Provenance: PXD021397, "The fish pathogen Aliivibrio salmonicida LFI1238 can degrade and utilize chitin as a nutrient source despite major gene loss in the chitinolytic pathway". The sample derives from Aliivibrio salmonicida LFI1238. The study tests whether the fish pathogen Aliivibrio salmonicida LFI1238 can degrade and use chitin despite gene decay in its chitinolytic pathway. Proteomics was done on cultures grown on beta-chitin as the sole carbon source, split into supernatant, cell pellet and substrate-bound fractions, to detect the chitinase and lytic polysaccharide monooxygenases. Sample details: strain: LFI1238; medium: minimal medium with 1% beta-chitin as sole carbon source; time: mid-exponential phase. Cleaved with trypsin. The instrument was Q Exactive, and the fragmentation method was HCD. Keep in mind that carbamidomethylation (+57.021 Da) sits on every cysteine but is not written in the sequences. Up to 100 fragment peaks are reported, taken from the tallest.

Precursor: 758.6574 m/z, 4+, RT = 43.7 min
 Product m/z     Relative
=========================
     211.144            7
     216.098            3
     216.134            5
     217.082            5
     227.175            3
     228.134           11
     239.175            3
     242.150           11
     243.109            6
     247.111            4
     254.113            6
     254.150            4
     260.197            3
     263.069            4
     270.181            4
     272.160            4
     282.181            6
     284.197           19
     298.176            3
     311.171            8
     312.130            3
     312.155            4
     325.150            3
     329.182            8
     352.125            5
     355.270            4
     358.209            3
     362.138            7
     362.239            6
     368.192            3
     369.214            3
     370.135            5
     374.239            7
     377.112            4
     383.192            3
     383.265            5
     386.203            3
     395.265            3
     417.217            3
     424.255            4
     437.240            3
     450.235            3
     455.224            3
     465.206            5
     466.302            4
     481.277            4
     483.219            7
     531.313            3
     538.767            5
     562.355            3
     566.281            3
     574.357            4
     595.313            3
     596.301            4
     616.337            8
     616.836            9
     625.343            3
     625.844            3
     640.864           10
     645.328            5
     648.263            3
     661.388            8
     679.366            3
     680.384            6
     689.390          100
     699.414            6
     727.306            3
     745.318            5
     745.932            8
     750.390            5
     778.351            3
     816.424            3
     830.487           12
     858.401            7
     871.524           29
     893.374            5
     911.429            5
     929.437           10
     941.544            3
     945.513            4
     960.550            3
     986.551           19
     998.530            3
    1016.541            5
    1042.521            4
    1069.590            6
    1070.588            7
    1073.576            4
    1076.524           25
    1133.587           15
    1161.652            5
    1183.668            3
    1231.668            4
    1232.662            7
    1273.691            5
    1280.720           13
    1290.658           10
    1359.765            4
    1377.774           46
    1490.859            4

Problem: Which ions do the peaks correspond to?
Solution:
216.098 internal SGA
242.150 internal GAL
254.150 b3-H2O
272.160 b3
282.181 internal PLA
298.176 internal SPL
362.239 y3
369.214 internal SPLA
377.112 internal SEC
383.192 b4-H2O
395.265 internal PLAI
437.240 internal PPLE
562.355 y5
566.281 internal PPLEE
640.864 y11++
648.263 b6
679.366 internal PPLEEI
680.384 y12-H2O++
689.390 y12++
699.414 y6
727.306 b7-H2O
745.318 b7
745.932 y13++
858.401 b8
911.429 b9-H2O
929.437 b9
941.544 y8
986.551 y19-H2O++
1042.521 b10
1070.588 y9
1183.668 y10
1280.720 y11
1359.765 y12-H2O
1377.774 y12
1490.859 y13

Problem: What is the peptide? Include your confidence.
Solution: ALSECSPLAINGSGALLPPLEEIHTVSKK - 0.99
Likely also present: QVTLPDAFDAEALK [z=2] - b2 228.134, y2 260.197, b3 329.182, y5 531.313, y10 1076.524, y12 1290.658